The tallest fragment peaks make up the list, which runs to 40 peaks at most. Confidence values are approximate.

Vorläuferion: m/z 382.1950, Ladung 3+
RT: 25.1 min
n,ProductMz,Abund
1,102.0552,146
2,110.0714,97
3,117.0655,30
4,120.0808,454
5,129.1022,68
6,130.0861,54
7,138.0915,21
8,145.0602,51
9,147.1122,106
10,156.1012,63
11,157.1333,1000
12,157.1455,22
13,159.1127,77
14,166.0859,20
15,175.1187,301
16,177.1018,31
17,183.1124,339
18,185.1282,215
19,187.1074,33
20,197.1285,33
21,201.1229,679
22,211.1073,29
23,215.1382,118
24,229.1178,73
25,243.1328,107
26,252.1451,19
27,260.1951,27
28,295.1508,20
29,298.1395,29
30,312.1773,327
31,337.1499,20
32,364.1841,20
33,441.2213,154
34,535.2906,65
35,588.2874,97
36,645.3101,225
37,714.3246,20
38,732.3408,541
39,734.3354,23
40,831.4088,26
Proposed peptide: ALEVSGFEHR (prob. 99%)
Modifications: none; Chemical formula: C50H77N15O16; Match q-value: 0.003; Precursor neutral mass: 1143.563 Da; Specificity: one end was not made by the enzyme; Order not shown by the fragments: A1-L2
Fragment matches: 175.1187 [y1]; 312.1773 [y2]; 441.2213 [y3]; 588.2874 [y4]; 645.3101 [y5]; 732.3408 [y6]; 831.4088 [y7]; 185.1282 [b2]; 295.1508 [y2-NH3]; 714.3246 [y6-H2O]; 157.1333 [a2]; 117.0655 [int(SG-CO)]; 145.0602 [int(SG)]; 159.1127 [int(VS-CO)]; 187.1074 [int(VS)]; 201.1229 [int(EV-CO)]; 211.1073 [int(EV-H2O)]; 215.1382 [int(LE-CO)]; 229.1178 [int(EV)]; 243.1328 [int(LE)]; 102.0552 [Imm-E]; 110.0714 [Imm-H]; 120.0808 [Imm-F]

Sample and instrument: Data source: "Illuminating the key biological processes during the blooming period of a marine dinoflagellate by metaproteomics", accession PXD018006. The biological material was derived from Prorocentrum donghaiense. The sample: material: cells (field phytoplankton); setting: coastal sea, dinoflagellate bloom area; extract: tryptic peptides, high-pH reversed-phase fraction. Enzymatic digestion was performed using trypsin. Mass spectrometer: Q Exactive HF. Fragmentation method: HCD.